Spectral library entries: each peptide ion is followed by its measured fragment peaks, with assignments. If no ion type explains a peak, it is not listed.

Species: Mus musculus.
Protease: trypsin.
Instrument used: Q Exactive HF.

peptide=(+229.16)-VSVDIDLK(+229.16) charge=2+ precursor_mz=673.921
230.171 999 whole tag
489.361 357 y2
376.276 331 y1
630.367 310 b4
858.479 212 b6
301.244 187 a1
329.239 165 b1
416.271 133 b2
717.473 97 y4
604.388 85 y3
1018.600 67 y7
515.341 60 b3
832.501 51 y5
487.346 46 a3
743.453 41 b5
302.135 26 int SVD
388.277 23 a2
398.261 21 b2-H2O
ID confidence: almost certain

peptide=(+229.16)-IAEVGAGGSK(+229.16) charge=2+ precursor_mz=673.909
230.171 999 whole tag
543.335 279 b3
376.277 220 y1
343.255 189 b1
705.410 183 y6
315.260 164 a1
414.292 134 b2
577.352 126 y4
1004.560 105 y9
804.481 105 y7
642.403 90 b4
699.427 87 b5
515.340 80 a3
648.391 60 y5
520.331 58 y3
463.308 50 y2
770.466 48 b6
933.521 39 y8
386.297 29 a2
614.409 17 a4
884.503 16 b8
742.467 15 a6
201.087 14 int AE
827.488 13 b7
ID confidence: almost certain

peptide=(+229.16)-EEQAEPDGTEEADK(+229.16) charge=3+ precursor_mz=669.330
230.171 999 whole tag
376.276 932 y1
816.395 876 b5
616.315 753 b3
687.352 714 b4
562.341 601 y3
491.303 492 y2
359.213 405 b1
488.256 392 b2
691.384 330 y4
788.399 326 a5
213.087 321 int PD
102.056 273 Imm-E
659.356 236 a4
270.109 232 int PDG
331.218 227 a1
588.317 170 a3
185.092 144 int PD-CO
820.427 138 y5
241.082 93 int EE-H2O
799.370 84 b5-NH3
1028.477 82 b7
231.098 74 int TE
460.261 68 a2
978.499 67 y7
802.414 61 y5-H2O
371.156 58 int PDGT
259.093 56 int EE
544.330 54 y3-H2O
ID confidence: almost certain